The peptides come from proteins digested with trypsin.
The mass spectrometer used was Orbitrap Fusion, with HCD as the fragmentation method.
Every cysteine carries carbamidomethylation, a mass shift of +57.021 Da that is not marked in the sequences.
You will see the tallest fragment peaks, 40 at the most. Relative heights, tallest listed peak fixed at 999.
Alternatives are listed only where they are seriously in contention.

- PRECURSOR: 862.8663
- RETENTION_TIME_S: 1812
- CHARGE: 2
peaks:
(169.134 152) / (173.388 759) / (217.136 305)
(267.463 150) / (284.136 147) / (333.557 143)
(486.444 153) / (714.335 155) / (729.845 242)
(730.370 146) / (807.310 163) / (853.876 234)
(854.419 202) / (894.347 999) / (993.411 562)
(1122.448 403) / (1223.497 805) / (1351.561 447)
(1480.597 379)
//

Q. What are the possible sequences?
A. LMEGATEVSCSEFGHA
Confidence: 99%
Alternative assignments: nothing close

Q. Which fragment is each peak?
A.
- 894.347: y8
- 1223.497: y11
- 993.411: y9
- 1351.561: y13
- 1122.448: y10
- 1480.597: y14
- 217.136: a2
- 853.876: parent-H2O(2+)
- 807.310: y7
- 284.136: y3

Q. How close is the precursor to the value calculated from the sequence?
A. From the calculated m/z, 862.8664, an error of -0.1 ppm follows.